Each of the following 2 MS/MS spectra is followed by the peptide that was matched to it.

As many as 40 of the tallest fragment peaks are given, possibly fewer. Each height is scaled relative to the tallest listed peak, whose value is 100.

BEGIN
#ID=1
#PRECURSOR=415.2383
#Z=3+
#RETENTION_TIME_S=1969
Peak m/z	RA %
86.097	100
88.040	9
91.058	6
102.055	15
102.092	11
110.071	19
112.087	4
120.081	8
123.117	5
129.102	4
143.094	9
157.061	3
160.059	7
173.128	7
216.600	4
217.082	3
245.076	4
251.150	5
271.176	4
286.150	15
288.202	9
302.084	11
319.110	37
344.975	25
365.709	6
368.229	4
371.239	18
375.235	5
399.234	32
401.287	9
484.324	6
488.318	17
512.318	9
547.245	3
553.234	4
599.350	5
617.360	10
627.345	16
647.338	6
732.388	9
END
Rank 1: REILDESLRL, probability 0.99
Backbone bonds with an ion: 7 of 9
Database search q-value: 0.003
Stretches of unproven order: R1-E2, R9-L10
Identified fragments: {"288.20": "y2", "401.29": "y3", "488.32": "y4", "617.36": "y5", "732.39": "y6", "286.15": "b2", "399.23": "b3", "512.32": "b4", "627.35": "b5", "271.18": "y2-NH3", "599.35": "y5-H2O", "371.24": "a3", "484.32": "a4", "217.08": "int. ES", "245.08": "int. DE", "86.10": "imm(L/I)", "88.04": "imm(D)", "102.06": "imm(E)", "112.09": "imm(R-NH3)"}

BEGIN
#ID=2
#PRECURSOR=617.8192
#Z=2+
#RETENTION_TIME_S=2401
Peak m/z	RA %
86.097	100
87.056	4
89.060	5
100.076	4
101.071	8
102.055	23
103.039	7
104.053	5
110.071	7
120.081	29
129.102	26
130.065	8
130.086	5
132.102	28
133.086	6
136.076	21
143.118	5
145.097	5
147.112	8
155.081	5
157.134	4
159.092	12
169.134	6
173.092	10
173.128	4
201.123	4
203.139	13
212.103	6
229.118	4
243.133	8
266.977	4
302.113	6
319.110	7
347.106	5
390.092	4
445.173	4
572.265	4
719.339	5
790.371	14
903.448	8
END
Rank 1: KEQADFAIEAL, probability 0.85 or KEQADFALEAL, probability 0.10
Backbone bonds with an ion: 6 of 10
Stretches of unproven order: K1-D5
Identified fragments, assuming the first: {"132.10": "y1", "203.14": "y2", "572.27": "b5", "719.34": "b6", "790.37": "b7", "903.45": "b8", "243.13": "int. IE", "86.10": "imm(L/I)", "101.07": "imm(Q)", "102.06": "imm(E)", "120.08": "imm(F)"}

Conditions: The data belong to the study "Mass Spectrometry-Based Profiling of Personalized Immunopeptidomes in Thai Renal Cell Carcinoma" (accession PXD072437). Sample origin: Homo sapiens. Immunopeptidomes of renal cell carcinoma tumours from 13 patients were profiled to find tumour-specific HLA class I ligands and neoantigens. Patient exome sequencing gave personalised protein databases. Peptides were identified by database search and de novo sequencing, and each tumour's peptides were fractionated and run as a fraction series. Sample conditions: material: kidney tumour tissue; clinical group: renal cell carcinoma; extract: HLA class I immunopeptides (W6/32 immunoprecipitation); fraction: 5. Proteolytic digestion was not part of the sample preparation. Analysis was carried out on Q Exactive HF.